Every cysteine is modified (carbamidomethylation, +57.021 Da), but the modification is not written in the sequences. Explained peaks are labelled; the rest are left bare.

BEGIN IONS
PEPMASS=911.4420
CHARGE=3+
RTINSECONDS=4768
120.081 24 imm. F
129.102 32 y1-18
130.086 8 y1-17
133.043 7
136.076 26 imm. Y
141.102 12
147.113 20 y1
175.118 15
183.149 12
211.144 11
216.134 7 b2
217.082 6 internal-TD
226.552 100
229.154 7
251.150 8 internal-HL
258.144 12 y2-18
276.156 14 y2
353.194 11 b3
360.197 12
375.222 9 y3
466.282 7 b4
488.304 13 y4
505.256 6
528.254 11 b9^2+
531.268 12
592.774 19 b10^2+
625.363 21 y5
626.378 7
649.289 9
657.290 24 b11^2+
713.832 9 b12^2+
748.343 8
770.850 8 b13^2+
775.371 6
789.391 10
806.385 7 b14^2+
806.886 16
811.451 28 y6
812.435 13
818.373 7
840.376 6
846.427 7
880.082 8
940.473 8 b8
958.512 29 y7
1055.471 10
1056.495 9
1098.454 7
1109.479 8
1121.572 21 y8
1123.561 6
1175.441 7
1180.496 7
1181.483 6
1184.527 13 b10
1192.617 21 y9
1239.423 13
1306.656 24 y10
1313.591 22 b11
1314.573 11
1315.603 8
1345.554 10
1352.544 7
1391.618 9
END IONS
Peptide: SKHLQNMTDEELNAYFWHLVEK (high, 99%)
Modifications: none | Formula: C123H182N32O37S | Calculated monoisotopic mass: 2731.3064 Da | Precursor mass error: -0.8 ppm | Intensity explained: 53% | Bonds covered: 17 of 21 | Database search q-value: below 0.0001 | Species: Fervidobacterium pennivorans | Observed mass: 2731.304 Da

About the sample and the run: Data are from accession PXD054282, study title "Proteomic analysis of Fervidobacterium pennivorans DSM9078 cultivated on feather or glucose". This one is from Fervidobacterium pennivorans DSM 9078. Sample conditions: strain: DSM 9078; genome: CP003260. The enzyme used for digestion was trypsin. MS instrument: Orbitrap Exploris 480.